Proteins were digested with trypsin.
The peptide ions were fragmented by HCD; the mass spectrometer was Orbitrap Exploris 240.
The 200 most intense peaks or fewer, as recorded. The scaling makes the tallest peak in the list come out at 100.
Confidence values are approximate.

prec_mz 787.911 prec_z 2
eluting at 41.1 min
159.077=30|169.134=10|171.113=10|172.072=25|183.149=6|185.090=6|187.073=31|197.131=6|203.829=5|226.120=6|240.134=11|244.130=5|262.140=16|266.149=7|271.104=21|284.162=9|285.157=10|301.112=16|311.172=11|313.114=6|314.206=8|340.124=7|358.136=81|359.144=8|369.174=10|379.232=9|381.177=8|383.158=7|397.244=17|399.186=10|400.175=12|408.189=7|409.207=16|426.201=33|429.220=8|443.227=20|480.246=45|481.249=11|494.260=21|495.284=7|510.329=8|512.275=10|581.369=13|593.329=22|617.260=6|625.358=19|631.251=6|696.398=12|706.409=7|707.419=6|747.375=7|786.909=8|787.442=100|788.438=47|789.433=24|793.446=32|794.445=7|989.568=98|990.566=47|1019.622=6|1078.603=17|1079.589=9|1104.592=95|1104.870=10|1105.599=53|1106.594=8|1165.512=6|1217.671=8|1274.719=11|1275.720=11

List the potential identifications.
DANGIDPVSLIAFDK
Conf.: high

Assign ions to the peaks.
159.077 = a2, 171.113 = internal GI, 172.072 = internal NG, 187.073 = b2, 244.130 = y2-H2O, 262.140 = y2, 266.149 = internal PVS-H2O, 284.162 = internal PVS, 285.157 = internal NGI, 301.112 = b3, 314.206 = internal SLI, 340.124 = b4-H2O, 358.136 = b4, 397.244 = internal PVSL, 399.186 = internal DPVS, 409.207 = y3, 480.246 = y4, 481.249 = y4 isotope, 495.284 = y9^2+, 510.329 = internal PVSLI, 581.369 = internal PVSLIA, 593.329 = y5, 706.409 = y6, 707.419 = y6 isotope, 793.446 = y7, 794.445 = y7 isotope, 989.568 = y9, 990.566 = y9 isotope, 1104.592 = y10, 1105.599 = y10 isotope, 1106.594 = y10 2nd isotope, 1217.671 = y11, 1274.719 = y12, 1275.720 = y12 isotope

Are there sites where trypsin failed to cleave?
Zero missed sites.